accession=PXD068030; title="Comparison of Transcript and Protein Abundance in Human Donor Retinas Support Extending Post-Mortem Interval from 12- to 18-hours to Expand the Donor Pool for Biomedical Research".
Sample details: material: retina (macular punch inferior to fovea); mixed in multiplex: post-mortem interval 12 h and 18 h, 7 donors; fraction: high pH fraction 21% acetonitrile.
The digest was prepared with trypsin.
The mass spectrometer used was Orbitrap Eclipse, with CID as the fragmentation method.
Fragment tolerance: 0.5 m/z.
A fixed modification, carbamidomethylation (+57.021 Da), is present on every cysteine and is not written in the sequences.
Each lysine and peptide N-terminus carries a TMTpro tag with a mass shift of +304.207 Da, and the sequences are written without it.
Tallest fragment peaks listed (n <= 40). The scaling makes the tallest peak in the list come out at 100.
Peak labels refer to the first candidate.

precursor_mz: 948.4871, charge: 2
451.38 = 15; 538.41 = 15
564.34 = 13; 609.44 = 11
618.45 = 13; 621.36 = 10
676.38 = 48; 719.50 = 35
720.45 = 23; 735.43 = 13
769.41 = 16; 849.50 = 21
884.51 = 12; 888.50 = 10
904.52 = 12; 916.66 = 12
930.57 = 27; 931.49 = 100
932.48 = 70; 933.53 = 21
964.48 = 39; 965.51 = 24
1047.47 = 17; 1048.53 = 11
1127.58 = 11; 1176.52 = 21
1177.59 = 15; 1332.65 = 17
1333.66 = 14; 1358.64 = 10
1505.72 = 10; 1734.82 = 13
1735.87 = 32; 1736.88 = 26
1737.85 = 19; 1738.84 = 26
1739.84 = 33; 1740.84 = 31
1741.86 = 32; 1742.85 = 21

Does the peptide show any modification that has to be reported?
Negative.

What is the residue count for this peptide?
It has 12 residues.

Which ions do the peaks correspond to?
- y1+, 451.38
- y2+, 538.41
- y3+, 609.44
- y4+, 769.41
- y6+, 1047.47
- y7+, 1176.52
- y9+, 1332.65
- b3+, 564.34
- b4+, 621.36
- b5+, 720.45
- b6+, 849.50
- b7+, 964.48
- b8+, 1127.58
- b10+, 1358.64
- b7+ iso1, 965.51
- y6+ iso1, 1048.53
- y7+ iso1, 1177.59
- y9+ iso1, 1333.66

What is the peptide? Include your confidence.
STAGVEDYCASK
Conf.: firm

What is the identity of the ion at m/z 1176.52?
You are looking at y7+ at m/z 1176.52, which corresponds to the last 7 residues (EDYCASK), charge 1+.

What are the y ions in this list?
y1, y2, y3, y4, y6, y7 and y9.

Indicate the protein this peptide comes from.
Retinol dehydrogenase 10 (RDH10, Q8IZV5), residues 203 to 214.